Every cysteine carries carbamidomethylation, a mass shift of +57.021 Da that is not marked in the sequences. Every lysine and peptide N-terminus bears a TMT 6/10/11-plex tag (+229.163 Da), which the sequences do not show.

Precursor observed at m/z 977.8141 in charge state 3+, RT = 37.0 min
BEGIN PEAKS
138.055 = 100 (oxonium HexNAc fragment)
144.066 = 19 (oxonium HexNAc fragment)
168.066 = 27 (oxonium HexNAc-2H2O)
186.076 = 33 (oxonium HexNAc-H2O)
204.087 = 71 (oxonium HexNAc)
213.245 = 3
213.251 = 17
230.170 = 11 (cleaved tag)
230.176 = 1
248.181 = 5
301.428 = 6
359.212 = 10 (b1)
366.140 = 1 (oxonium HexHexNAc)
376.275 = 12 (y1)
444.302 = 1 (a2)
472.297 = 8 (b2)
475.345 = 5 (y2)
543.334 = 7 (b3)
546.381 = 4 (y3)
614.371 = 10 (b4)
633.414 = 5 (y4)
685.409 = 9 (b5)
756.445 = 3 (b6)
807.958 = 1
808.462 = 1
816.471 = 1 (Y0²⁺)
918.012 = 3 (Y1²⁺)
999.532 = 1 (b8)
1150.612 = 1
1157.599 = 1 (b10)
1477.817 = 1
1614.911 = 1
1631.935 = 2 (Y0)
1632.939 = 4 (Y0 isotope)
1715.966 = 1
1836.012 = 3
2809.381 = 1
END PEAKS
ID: ELAAAAN[+1298.4760]ESAVK via the M+1 peak
Certainty: very likely, 90%
PTMs: an N-glycan of composition HexNAc4Hex3 on N7 | Chemical formula: C115[13C]8H206N20[15N]2O58 | Explained intensity: 89% | Cleavages seen: 10 of 11 | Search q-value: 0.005 | From protein: Laminin subunit alpha-1 (Lama1, P19137) | Position in protein: 2020-2031 | Order taken from the database: N7-E8

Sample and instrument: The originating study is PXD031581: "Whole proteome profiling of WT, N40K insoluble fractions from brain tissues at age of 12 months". The biological source of the sample is Mus musculus. Hippocampus extracted with RIPA; insoluble pellet in 8 M urea/2% SDS, in-gel digestion, TMT labeling, basic pH RP-HPLC into 80 fractions, 2.5 h C18 nanoLC gradient, Q Exactive HF data-dependent MS/MS. Conditions of this sample: run type: fraction series; material: hippocampus; time: 12 months of age; extract: RIPA-insoluble fraction (8 M urea, 2% SDS); tmt mix: wild type and N40K transgenic; fraction: 32. Digestion enzyme: trypsin. Peptides were fragmented with HCD and the spectra were recorded on Q Exactive HF.